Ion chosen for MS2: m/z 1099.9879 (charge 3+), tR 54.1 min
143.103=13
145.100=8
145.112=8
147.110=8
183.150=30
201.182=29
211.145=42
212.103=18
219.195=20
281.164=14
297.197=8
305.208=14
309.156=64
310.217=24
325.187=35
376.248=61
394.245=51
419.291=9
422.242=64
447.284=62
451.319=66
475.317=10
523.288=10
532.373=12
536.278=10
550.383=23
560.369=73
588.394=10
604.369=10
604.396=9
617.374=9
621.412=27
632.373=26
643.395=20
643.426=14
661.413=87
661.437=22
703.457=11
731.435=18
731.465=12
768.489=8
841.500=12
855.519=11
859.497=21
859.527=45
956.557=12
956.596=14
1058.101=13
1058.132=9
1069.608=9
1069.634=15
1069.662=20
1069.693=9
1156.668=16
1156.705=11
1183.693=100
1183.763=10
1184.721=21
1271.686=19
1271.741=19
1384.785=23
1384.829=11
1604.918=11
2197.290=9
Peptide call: (+304.21)-AALTPTPLNPPNLPLVLN(+0.98)SITSFAVK(+304.21)
Match confidence: 0.80
Not ruled out: (+304.21)-AALTPTPLNPPNLPLVLNSITSFAVK(+304.21) selected as M+1, 0.15
A deamidated peptide is hard to tell from a heavier isotope of the unmodified one.
Organism: Arachis hypogaea; Observed mass: 3296.942 Da
Explained peaks for the leading candidate: y1 at 451.32; y2 at 550.38; y3 at 621.41; y4 at 768.49; y5 at 855.52; y8 at 1156.71; y9 at 1271.69; y10 at 1384.79; y17 2+ at 1058.13; b1 at 376.25; b2 at 447.28; b3 at 560.37; b4 at 661.41; b6 at 859.53; b7 at 956.56; b8 at 1069.66; b9 at 1183.69; b13 at 1604.92; y3-NH3 at 604.40; b4-H2O at 643.40; b6-H2O at 841.50; a2 at 419.29; a3 at 532.37; internal PL-CO at 183.15; internal PL at 211.15; internal NP at 212.10; internal NPP at 309.16; internal PLN at 325.19; internal PTPLN at 523.29; internal PPNLPL at 632.37

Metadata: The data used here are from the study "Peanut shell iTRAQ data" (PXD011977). The origin of the sample is Arachis hypogaea. Enzyme used for proteolysis: trypsin. Acquisition was done on TripleTOF 5600.